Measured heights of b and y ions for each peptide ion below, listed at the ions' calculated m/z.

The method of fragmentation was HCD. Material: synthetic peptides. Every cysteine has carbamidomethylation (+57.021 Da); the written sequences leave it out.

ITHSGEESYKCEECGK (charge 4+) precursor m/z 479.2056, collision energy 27
147.113:7 "y1+";
204.134:4 "y2+";
215.139:3 "b2+";
313.151:8 "b6++";
352.198:3 "b3+";
364.165:12 "y3+";
377.672:6 "b7++";
387.495:2 "y9+++";
391.644:2 "y6++";
421.188:2 "b8++";
439.230:2 "b4+";
455.691:18 "y7++";
473.524:2 "y11+++";
493.208:9 "y4+";
496.251:4 "b5+";
537.223:20 "y8++";
567.228:14 "y14+++";
580.739:62 "y9++";
589.903:4 "b15+++";
600.910:100 "y15+++";
622.250:5 "y5+";
625.294:18 "b6+";
645.260:29 "y10++";
646.782:3 "b11++";
709.782:3 "y11++";
711.304:2 "b12++";
738.292:7 "y12++";
754.337:6 "b7+";
781.809:29 "y13++";
841.369:2 "b8+";
910.376:7 "y7+"

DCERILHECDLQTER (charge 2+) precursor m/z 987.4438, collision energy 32
175.119:31 "y1+";
276.065:8 "b2+";
405.209:6 "y3+";
561.209:9 "b4+";
594.259:6 "y9++";
646.352:71 "y5+";
650.801:7 "y10++";
664.772:20 "b10++";
674.293:6 "b5+";
721.314:6 "b11++";
785.394:22 "y12++";
787.377:11 "b6+";
900.388:6 "b14++";
921.409:24 "y7+";
924.436:12 "b7+";
929.930:100 "y14++";
1050.452:17 "y8+";
1053.478:9 "b8+";
1187.511:27 "y9+";
1213.509:5 "b9+";
1300.595:17 "y10+";
1328.536:54 "b10+";
1413.679:16 "y11+";
1799.769:7 "b14+"

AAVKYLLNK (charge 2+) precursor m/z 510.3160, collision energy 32
143.081:45 "b2+";
147.113:41 "y1+";
242.150:15 "b3+";
261.156:62 "y2+";
370.245:10 "b4+";
374.240:34 "y3+";
389.745:34 "y6++";
439.279:42 "y7++";
474.797:33 "y8++";
487.324:29 "y4+";
533.308:25 "b5+";
646.392:38 "b6+";
650.387:100 "y5+";
759.476:23 "b7+";
778.482:73 "y6+";
873.519:4 "b8+";
877.551:29 "y7+";
948.588:4 "y8+"

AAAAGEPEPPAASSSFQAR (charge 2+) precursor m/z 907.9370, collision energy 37
143.081:18 "b2+";
175.119:7 "y1+";
214.119:34 "b3+";
246.156:3 "y2+";
285.156:4 "b4+";
342.177:7 "b5+";
374.215:3 "y3+";
471.220:5 "b6+";
511.257:22 "y10++";
521.283:4 "y4+";
559.783:88 "y11++";
568.273:1 "b7+";
608.315:4 "y5+";
695.347:6 "y6+";
697.315:1 "b8+";
782.379:17 "y7+";
853.416:16 "y8+";
924.453:12 "y9+";
962.458:3 "b11+";
1021.506:29 "y10+";
1118.559:100 "y11+";
1247.601:5 "y12+";
1344.654:78 "y13+";
1473.697:2 "y14+";
1530.718:5 "y15+"

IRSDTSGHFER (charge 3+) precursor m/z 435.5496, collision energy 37
175.119:44 "y1+";
236.629:1 "b4++";
270.192:5 "b2+";
294.648:38 "y4++";
304.162:18 "y2+";
323.159:8 "y5++";
357.224:3 "b3+";
366.675:4 "y6++";
417.199:4 "y7++";
427.709:2 "b8++";
451.230:100 "y3+";
472.251:39 "b4+";
518.228:2 "y9++";
573.299:12 "b5+";
588.289:22 "y4+";
645.310:23 "y5+";
660.331:4 "b6+";
717.353:43 "b7+";
732.342:9 "y6+";
833.390:3 "y7+"

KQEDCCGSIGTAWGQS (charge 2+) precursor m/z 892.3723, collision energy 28
234.108:68 "y2+";
291.130:58 "y3+";
477.209:95 "y4+";
501.230:21 "b4+";
548.246:21 "y5+";
654.271:32 "b12++";
706.315:32 "y7+";
747.311:37 "b13++";
775.822:21 "b14++";
819.400:21 "y8+";
821.292:21 "b6+";
878.313:21 "b7+";
965.345:47 "b8+";
1078.429:100 "b9+";
1135.451:21 "b10+";
1236.498:37 "b11+";
1307.536:95 "b12+";
1493.615:16 "b13+"

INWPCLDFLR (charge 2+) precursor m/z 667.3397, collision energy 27
175.119:4 "y1+";
228.134:59 "b2+";
288.203:3 "y2+";
414.214:12 "b3+";
435.271:5 "y3+";
460.737:19 "y7++";
553.776:34 "y8++";
663.382:4 "y5+";
823.413:9 "y6+";
920.466:100 "y7+";
1106.545:16 "y8+";
1220.588:4 "y9+"

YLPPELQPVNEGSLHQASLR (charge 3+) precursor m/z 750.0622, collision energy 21
277.155:37 "b2+";
937.990:37 "y17++";
938.498:37 "b8+";
986.516:100 "y18++"

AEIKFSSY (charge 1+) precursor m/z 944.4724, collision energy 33
182.081:3 "y1+";
201.087:89 "b2+";
269.113:14 "y2+";
314.171:36 "b3+";
356.145:4 "y3+";
442.266:18 "b4+";
503.214:5 "y4+";
589.334:100 "b5+";
631.309:69 "y5+";
676.366:32 "b6+";
744.393:22 "y6+";
763.398:8 "b7+";
873.435:2 "y7+"

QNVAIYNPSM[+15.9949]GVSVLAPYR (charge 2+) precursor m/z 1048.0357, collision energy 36
175.119:59 "y1+";
243.109:100 "b2+";
342.177:97 "b3+";
413.214:74 "b4+";
435.235:79 "y3+";
481.277:12 "y9++";
506.272:44 "y4+";
526.298:12 "b5+";
619.356:38 "y5+";
718.425:12 "y6+";
805.457:47 "y7+";
961.547:53 "y9+";
1292.667:74 "y12+";
1406.710:15 "y13+";
1569.773:26 "y14+";
1682.857:9 "y15+"